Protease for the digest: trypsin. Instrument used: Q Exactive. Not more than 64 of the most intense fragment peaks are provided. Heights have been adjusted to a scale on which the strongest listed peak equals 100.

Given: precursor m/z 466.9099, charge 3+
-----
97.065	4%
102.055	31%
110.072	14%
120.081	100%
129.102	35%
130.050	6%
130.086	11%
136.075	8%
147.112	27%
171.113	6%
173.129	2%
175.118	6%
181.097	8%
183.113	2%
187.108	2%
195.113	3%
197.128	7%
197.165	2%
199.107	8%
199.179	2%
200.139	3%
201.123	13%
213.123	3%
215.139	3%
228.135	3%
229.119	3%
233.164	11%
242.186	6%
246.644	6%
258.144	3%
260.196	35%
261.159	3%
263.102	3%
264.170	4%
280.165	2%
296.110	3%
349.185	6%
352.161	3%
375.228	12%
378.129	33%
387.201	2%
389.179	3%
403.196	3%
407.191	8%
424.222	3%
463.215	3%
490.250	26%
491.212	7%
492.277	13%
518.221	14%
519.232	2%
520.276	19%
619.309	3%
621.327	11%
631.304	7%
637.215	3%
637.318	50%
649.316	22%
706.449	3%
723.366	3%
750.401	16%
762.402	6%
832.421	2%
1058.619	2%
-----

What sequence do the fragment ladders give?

Precursor (3+) at m/z 466.9099: neutral mass 1397.708 Da.

y ladder, read from the C-terminal end, beginning with water plus a proton (19.018):
y1 147.112: +128.094 = K
y2 260.196: +113.084 = L/I
y4 490.250: +230.054 = possibly D + D
y5 637.318: +147.068 = F
y6 750.401: +113.083 = L/I
Taking the last y ion from MH+ leaves 648.31 = an open gap

Take a proton (1.007) as the start and read the b series from the N-terminus:
b(n) 407.191: +406.184 = an open gap
b(n) 520.276: +113.085 = L/I
b(n) 649.316: +129.040 = E
b(n) 762.402: +113.086 = L/I

Sequence with mass gaps: <gap 406.184>LELF<gap 230.054>LK. Any L could be I.

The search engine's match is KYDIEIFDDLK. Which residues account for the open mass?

- KYD: calculated 406.185, observed 406.184
- DD: calculated 230.054, observed 230.054
The peptide's calculated mass is 1397.708 Da.

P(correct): 0.99
Marked peaks: 120.081 imm. F; 637.318 y5; 129.102 y1-H2O; 260.196 y2; 378.129 FDD internal; 102.055 imm. E; 147.112 y1; 490.250 y4; 649.316 b5; 520.276 b4; 750.401 y6; 201.123 DI-CO internal; 492.277 a4; 130.086 y1-NH3; 233.164 IF-CO internal; 621.327 a5; 136.075 imm. Y; 407.191 b3; 491.212 IFDD internal; 631.304 b5-H2O; 762.402 b6; 242.186 y2-H2O; 264.170 a2; 229.119 DI internal; 619.309 y5-H2O; 263.102 FD internal; 389.179 b3-H2O; 261.159 IF internal